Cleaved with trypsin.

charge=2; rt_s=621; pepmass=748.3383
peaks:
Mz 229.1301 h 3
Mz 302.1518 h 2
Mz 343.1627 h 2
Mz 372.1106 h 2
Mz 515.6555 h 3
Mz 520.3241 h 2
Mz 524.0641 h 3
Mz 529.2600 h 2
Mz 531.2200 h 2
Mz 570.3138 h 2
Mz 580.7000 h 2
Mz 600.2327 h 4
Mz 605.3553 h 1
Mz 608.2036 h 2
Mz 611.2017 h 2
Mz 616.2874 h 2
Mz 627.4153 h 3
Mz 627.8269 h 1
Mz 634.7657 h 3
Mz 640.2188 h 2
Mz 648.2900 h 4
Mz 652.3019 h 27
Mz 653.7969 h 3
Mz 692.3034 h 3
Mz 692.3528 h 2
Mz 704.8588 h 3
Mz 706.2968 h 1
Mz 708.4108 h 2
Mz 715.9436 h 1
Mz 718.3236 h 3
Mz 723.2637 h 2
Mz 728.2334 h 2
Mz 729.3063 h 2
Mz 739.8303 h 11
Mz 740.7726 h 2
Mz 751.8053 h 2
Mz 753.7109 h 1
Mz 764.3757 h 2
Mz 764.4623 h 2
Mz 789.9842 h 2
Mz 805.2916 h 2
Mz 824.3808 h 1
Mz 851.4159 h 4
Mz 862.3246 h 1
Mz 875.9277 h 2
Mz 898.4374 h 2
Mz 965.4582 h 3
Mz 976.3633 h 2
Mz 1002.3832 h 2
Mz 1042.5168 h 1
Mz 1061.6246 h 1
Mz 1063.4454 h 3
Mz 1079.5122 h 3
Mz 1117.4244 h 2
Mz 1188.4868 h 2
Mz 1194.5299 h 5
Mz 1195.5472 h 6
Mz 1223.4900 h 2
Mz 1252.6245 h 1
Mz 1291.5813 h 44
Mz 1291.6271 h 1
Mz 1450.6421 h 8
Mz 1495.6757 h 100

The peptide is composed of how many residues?
Residue count: 12.

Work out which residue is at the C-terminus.
Arginine, i.e. R.

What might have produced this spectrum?
(cam)-FPDNNSEDFVVR (prob. 85%); another sequence or form (prob. 15%)

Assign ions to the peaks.
ion	m/z
y4	520.32
y7	851.42
y8	965.46
y9	1079.51
y10	1194.53
y11	1291.58
b2	302.15
b4	531.22
b8	976.36
precursor-NH3^2+	739.83
precursor	1495.68